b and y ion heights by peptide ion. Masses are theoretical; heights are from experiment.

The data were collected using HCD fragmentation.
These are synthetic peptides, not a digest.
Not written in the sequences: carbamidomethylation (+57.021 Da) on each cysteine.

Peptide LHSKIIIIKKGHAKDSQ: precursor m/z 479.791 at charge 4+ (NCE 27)
147.08 17 y1
251.15 62 b2
290.18 12 b5^2+
338.18 4 b3
343.17 4 y6^2+
346.73 29 b6^2+
371.21 4 y10^3+
403.27 12 b7^2+
408.91 17 y11^3+
435.73 8 y8^2+
446.60 21 y12^3+
456.97 12 b12^3+
466.28 17 b4
477.23 4 y4
484.30 12 y13^3+
499.77 33 y9^2+
526.99 4 y14^3+
548.27 12 y5
556.01 100 y15^3+
561.69 4 b15^3+
579.36 21 b5
590.70 17 b16^3+
601.69 42 y16^3+
612.86 83 y11^2+
669.40 33 y12^2+
692.45 12 b6
725.94 17 y13^2+
742.35 8 y7
805.53 4 b7

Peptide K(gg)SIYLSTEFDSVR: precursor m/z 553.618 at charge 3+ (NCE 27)
175.12 7 y1
274.19 4 y2
312.16 8 y5^2+
330.18 2 b2
360.21 3 b5^2+
361.22 23 y3
403.72 2 b6^2+
427.21 6 y7^2+
443.26 10 b3
476.25 43 y4
606.32 47 b4
623.31 100 y5
719.41 35 b5
752.36 47 y6
806.44 17 b6
853.41 22 y7
907.49 9 b7
940.44 18 y8
1036.53 12 b8

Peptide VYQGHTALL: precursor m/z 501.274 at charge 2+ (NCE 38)
132.10 100 y1
245.19 40 y2
263.14 37 b2
293.14 8 b5^2+
343.67 8 b6^2+
391.20 9 b3
417.27 2 y4
448.22 7 b4
554.33 18 y5
585.28 24 b5
686.33 34 b6
757.36 35 b7
870.45 4 b8
902.47 7 y8

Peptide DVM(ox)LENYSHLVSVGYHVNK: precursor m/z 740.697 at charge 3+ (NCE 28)
147.11 5 y1
215.10 37 b2
261.16 16 y2
359.19 4 y6^2+
360.22 6 y3
362.14 73 b3
408.72 1 y7^2+
452.24 4 y8^2+
475.22 8 b4
497.28 9 y4
553.23 7 b9^2+
604.26 6 b5
609.78 3 b10^2+
626.84 8 y11^2+
660.35 7 y5
717.37 31 y6
751.89 9 y13^2+
808.91 38 y14^2+
816.44 9 y7
873.43 75 y15^2+
903.47 49 y8
929.98 100 y16^2+
1002.54 23 y9
1003.49 73 y17^2+
1115.62 10 y10
1218.55 4 b10
1252.68 4 y11
1339.71 1 y12

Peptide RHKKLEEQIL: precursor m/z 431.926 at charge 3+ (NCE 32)
132.10 51 y1
245.19 6 y2
294.17 10 b2
396.75 7 b6^2+
422.26 9 b3
461.27 25 b7^2+
502.29 5 y4
525.30 100 b8^2+
581.84 23 b9^2+
663.44 8 b5
792.48 7 b6
921.53 4 b7
1049.59 4 b8

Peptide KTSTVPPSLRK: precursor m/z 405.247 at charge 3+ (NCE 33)
147.11 4 y1
230.15 3 b2
300.70 16 y5^2+
317.18 2 b3
349.22 36 y6^2+
416.30 3 y3
418.23 13 b4
503.33 18 y4
517.30 21 b5
600.38 100 y5
614.35 1 b6
697.44 34 y6

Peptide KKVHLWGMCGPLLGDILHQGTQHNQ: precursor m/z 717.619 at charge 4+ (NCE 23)
129.10 25 b2^2+
147.08 100 y1
490.78 50 b8^2+
557.63 25 y15^3+
570.79 50 b9^2+
588.30 50 y10^2+
599.30 50 b10^2+
629.98 25 y17^3+
674.32 75 y12^2+
704.37 50 b12^2+
730.87 50 y13^2+
760.92 25 b13^2+
835.93 75 y15^2+
864.44 75 y16^2+
944.46 25 y17^2+

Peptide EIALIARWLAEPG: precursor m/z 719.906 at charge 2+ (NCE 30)
173.09 100 y2
243.13 6 b2
302.13 3 y3
314.17 13 b3
427.26 8 b4
767.48 4 b7
828.44 4 y7
899.47 13 y8
953.56 7 b8
1012.56 12 y9
1066.64 11 b9
1125.64 6 y10
1137.68 16 b10
1196.68 9 y11
1266.72 57 b11

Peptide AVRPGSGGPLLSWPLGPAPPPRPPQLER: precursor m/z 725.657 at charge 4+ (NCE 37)
171.11 2 b2
175.12 15 y1
327.21 5 b3
341.69 2 b8^2+
370.21 1 y6^2+
390.21 7 b9^2+
396.23 5 y10^3+
446.75 4 b10^2+
448.26 1 y7^2+
496.79 2 y8^2+
503.30 3 b11^2+
541.31 2 y15^3+
545.30 5 y4
546.81 2 b12^2+
593.84 31 y10^2+
625.34 2 b7
629.36 3 y11^2+
639.85 1 b13^2+
677.88 30 y12^2+
682.36 14 b8
706.39 54 y13^2+
739.41 8 y6
762.94 20 y14^2+
811.46 100 y15^2+
892.50 14 b10
904.50 7 y16^2+
948.02 8 y17^2+
1004.56 2 y18^2+
1005.58 6 b11
1092.62 11 b12
1186.67 1 y10
1278.70 5 b13

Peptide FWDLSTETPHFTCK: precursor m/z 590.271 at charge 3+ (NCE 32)
147.11 10 y1
307.14 10 y2
334.15 44 b2
346.66 10 y5^2+
395.19 17 y6^2+
408.19 21 y3
445.71 8 y7^2+
449.18 36 b3
510.23 7 y8^2+
555.26 26 y4
560.76 19 y9^2+
604.27 51 y10^2+
660.82 13 y11^2+
692.32 20 y5
718.33 21 y12^2+
789.37 100 y6
811.37 5 y13^2+
890.42 33 y7
1019.46 25 y8
1120.51 24 y9
1207.54 36 y10
1320.63 3 y11
1435.65 1 y12

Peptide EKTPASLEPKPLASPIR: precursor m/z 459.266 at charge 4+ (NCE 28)
175.12 17 y1
193.13 34 y3^2+
228.63 2 b4^2+
236.65 14 y4^2+
258.14 7 b2
288.20 12 y2
307.66 2 b6^2+
326.87 4 y9^3+
359.19 12 b3
364.20 2 b7^2+
377.23 26 y7^2+
385.26 84 y3
428.72 2 b8^2+
431.25 1 b12^3+
441.28 12 y8^2+
456.25 2 b4
472.29 44 y4
477.25 1 b9^2+
489.81 59 y9^2+
492.62 2 y14^3+
526.31 2 y15^3+
527.28 5 b5
541.30 3 b10^2+
543.32 29 y5
554.33 10 y10^2+
589.82 2 b11^2+
610.87 16 y11^2+
614.31 15 b6
646.37 20 b12^2+
654.39 24 y12^2+
656.41 7 y6
681.89 4 b13^2+
689.91 2 y13^2+
727.40 11 b7
753.46 100 y7
856.44 5 b8
881.56 2 y8
978.61 5 y9

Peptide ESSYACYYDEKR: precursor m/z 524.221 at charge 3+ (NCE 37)
175.12 35 y1
216.63 3 y3^2+
217.08 5 b2
274.15 1 y4^2+
303.21 42 y2
355.68 8 y5^2+
432.26 39 y3
437.21 16 y6^2+
517.22 39 y7^2+
547.28 58 y4
552.74 28 y8^2+
634.27 5 y9^2+
677.79 2 y10^2+
710.35 100 y5
873.41 93 y6
1033.44 30 y7
1104.48 23 y8